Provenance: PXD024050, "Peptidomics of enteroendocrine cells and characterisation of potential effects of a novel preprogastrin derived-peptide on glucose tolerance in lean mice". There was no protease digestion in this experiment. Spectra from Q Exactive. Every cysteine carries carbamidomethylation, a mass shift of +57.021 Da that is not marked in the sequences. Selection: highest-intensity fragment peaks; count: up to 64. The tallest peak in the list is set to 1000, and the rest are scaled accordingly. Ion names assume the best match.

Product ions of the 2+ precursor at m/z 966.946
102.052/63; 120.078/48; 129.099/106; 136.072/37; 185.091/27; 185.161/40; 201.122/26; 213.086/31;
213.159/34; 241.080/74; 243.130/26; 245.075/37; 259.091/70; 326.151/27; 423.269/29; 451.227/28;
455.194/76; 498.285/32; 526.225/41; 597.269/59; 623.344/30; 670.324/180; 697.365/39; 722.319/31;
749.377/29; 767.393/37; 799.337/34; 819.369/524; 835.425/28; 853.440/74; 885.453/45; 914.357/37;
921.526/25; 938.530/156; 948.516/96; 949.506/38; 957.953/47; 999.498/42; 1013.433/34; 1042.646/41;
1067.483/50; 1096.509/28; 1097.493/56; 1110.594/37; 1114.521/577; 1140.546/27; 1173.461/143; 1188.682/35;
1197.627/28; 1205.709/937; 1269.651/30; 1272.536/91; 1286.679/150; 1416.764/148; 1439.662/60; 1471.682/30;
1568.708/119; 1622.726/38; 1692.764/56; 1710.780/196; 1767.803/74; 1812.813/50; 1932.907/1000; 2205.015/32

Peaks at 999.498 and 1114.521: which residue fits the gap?
The match is aspartate (D): gap 115.023, residue mass 115.027.

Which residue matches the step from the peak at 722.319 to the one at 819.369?
The residue mass of proline (P) is 97.053, which matches the gap of 97.050.

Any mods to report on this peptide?
No reportable modification.

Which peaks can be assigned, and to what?
722.319  y7
819.369  y8 +P
670.324  b7
885.453  b9 +SK
999.498  b10 +N
1114.521  b11 +D
1439.662  b14 +PPM
1568.708  b15 +E
1710.780  b17 +AA
1767.803  b18 +G
1096.509  b11-H2O
1097.493  b11-NH3
1622.726  b16-NH3
1692.764  b17-H2O
326.151  internal PPM
455.194  internal PPME
597.269  internal PPMEAA

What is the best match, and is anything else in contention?
RGNVAGDSKNDPPMEAAGF [firm, 99%]